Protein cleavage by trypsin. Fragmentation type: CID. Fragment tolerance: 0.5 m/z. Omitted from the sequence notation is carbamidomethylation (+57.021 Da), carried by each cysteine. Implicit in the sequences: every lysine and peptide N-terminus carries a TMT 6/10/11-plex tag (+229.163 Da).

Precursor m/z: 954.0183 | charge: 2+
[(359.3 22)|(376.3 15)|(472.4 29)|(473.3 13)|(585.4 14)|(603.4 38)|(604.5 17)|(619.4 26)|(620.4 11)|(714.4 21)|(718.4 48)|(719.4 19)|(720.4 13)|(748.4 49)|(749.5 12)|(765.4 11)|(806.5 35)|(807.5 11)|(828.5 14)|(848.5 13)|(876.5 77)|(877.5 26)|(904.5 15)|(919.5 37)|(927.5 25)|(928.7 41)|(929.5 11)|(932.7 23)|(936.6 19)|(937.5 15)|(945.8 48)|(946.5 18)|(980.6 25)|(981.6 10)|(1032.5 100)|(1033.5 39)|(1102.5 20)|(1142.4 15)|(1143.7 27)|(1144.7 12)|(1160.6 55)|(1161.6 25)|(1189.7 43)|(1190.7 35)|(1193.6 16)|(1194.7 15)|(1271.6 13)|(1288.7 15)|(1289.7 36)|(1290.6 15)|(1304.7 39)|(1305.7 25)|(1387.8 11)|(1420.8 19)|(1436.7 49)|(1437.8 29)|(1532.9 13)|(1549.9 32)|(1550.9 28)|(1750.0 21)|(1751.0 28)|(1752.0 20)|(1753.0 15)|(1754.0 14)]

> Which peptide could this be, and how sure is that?
QNLENVFDDVQK
Assignment confidence: 0.99
Runners-up: none found

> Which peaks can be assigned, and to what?
376.3 (y1), 603.4 (y3), 980.6 (y6), 1193.6 (y8), 1549.9 (y11), 472.4 (b2), 585.4 (b3), 714.4 (b4), 828.5 (b5), 927.5 (b6), 1189.7 (b8), 1304.7 (b9), 359.3 (y1-NH3), 1532.9 (y11-NH3), 718.4 (y4 or y10(2+)), 604.5 (y3 iso1), 981.6 (y6 iso1), 1190.7 (b8 iso1), 1194.7 (y8 iso1), 1550.9 (y11 iso1)